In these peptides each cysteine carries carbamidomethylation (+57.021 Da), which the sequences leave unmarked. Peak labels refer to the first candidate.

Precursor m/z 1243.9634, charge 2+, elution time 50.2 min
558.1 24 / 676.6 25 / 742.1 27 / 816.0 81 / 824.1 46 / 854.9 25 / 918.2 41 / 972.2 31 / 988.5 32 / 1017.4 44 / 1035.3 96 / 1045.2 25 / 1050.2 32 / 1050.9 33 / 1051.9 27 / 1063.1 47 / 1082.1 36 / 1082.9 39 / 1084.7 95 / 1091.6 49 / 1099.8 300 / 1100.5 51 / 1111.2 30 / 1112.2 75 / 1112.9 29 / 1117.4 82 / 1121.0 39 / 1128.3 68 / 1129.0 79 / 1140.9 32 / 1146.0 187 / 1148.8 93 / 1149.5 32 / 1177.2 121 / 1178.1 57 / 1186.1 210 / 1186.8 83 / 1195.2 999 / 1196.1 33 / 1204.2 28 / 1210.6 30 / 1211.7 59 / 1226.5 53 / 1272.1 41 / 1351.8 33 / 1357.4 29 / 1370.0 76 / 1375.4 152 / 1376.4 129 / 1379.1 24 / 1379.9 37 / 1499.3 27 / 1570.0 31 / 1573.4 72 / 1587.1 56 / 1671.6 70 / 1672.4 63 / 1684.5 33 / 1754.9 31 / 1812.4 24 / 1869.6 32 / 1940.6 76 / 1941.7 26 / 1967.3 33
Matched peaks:
- 816.0: y7
- 1112.2: y9 +S(ph)E
- 1499.3: y12 +EEE
- 1684.5: y14 +NA
- 1812.4: y15 +K
- 988.5: b8
- 1117.4: b9 +E
- 1375.4: b11 +EE
- 1671.6: b13 +S(ph)E
- 1084.7: b17++
- 1148.8: b18++ +E
- 1177.2: b19++ +G
- 1272.1: y11-H3PO4
- 1100.5: b9-NH3
- 1357.4: b11-H2O
- 1573.4: b13-H3PO4
- 1869.6: b15-H3PO4
- 1940.6: b16-H3PO4
- 1035.3: b17-H3PO4++
- 1099.8: b18-H3PO4++
- 1128.3: b19-H3PO4++
- 1195.2: parent-H3PO4++
- 1376.4: b11 13C
- 1672.4: b13 13C
- 1941.7: b16-H3PO4 13C
Proposed peptides:
1. FVEWLKNAEEES(ph)ES(ph)EAEEGD, probability 99%
Formula: C99H145N23O48P2 | Calculated monoisotopic mass: 2485.9088 Da | Share of listed intensity explained: 61% | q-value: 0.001 | Taxon: Mus musculus | Neutral mass: 2485.912 Da | Order not fixed by the main ion series: F1-L5, N7-A8, S12-E13, S14-E17

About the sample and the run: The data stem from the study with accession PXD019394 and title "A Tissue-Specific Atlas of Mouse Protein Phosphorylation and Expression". The sample is from Mus musculus. Sample conditions: run type: fraction series; material: testis; extract: phosphopeptides, SCX-IMAC enrichment; fraction: 2. The sample was digested using trypsin. Recorded with CID fragmentation (instrument: LTQ Orbitrap). Fragment masses are of low resolution, good to about 0.5 m/z.